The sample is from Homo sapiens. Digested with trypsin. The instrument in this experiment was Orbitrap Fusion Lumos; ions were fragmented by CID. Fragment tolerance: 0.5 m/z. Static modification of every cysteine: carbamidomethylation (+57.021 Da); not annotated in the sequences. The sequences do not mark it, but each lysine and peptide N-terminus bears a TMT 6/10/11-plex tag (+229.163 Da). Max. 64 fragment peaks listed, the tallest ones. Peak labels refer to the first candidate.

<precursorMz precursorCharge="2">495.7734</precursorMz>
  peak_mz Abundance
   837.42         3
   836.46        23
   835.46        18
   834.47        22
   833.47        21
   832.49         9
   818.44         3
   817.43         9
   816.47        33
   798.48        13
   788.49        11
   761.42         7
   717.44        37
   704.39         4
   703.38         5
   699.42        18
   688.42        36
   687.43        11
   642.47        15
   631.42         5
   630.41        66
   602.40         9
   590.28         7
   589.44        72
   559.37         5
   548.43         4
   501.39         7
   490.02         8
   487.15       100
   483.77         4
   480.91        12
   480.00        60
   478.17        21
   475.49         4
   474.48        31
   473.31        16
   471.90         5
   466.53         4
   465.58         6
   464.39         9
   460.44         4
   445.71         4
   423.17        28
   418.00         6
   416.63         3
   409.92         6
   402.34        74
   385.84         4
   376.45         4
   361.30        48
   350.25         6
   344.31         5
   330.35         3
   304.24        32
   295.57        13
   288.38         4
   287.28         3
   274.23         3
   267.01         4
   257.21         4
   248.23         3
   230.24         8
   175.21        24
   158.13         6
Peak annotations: 158.13: y1-NH3, 175.21: y1, 257.21: y2-NH3, 274.23: y2, 287.28: b1, 295.57: y5^2, 344.31: y3-NH3, 361.30: y3, 402.34: b2, 473.31: a3 or y4-NH3, 487.15: parent-H2O^2, 501.39: b3, 589.44: y5, 590.28: y5 isotope, 602.40: a4, 630.41: b4, 631.42: b4 isotope, 687.43: y6-NH3, 699.42: b5-H2O, 717.44: b5, 788.49: a6, 798.48: b6-H2O, 816.47: b6, 817.43: b6 isotope
Ranking:
1) GDVESVR (prob. 0.99)
Modified residues: only the fixed ones
Bonds covered: 6 of 6
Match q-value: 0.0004
Source protein: ATP-dependent RNA helicase DHX33 (DHX33, Q9H6R0)
Location: 615-621
Species: Homo sapiens
Precursor neutral mass: 989.532 Da